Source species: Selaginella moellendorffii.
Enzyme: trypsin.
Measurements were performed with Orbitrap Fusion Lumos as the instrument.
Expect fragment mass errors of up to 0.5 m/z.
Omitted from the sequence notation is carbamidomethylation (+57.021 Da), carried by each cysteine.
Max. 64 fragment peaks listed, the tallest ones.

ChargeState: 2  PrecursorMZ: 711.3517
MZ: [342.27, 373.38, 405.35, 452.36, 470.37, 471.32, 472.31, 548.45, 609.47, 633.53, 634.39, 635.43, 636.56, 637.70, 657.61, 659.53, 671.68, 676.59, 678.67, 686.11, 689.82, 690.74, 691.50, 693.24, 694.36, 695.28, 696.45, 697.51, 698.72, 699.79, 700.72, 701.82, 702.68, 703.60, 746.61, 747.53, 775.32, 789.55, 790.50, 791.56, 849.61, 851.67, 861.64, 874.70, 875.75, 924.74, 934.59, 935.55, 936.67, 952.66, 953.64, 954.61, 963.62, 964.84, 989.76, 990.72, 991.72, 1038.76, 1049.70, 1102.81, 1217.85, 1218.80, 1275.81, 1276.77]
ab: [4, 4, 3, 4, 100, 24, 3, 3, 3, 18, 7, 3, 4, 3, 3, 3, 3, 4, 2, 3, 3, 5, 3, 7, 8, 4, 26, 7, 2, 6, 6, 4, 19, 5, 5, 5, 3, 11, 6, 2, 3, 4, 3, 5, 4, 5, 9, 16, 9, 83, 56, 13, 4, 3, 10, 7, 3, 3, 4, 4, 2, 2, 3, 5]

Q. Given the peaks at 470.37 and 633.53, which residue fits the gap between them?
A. With a residue mass of 163.06, tyrosine (Y) matches the gap of 163.16.

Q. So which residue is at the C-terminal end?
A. Lysine, written K.

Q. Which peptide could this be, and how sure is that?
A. GFDIDQLYPPEK [99%]

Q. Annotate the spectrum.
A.
y3 373.38
y4 470.37
y5 633.53
y6 746.61
y7 874.70
y8 989.76
y9 1102.81
y10 1217.85
y10^2 609.47
b5 548.45
b6 676.59
b7 789.55
b8 952.66
b9 1049.70
b11 1275.81
y4-H2O 452.36
b6-NH3 659.53
b8-H2O 934.59
b8-NH3 935.55
a4 405.35
precursor-H2O^2 702.68
y4+i 471.32
y5+i 634.39
b7+i 790.50
b8-NH3+i 936.67
b8+i 953.64
y8+i 990.72

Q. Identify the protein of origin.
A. FAD-binding FR-type domain-containing protein (SELMODRAFT_443172, D8RZ85), residues 173 to 184; it is shared, with other genes numbering 1.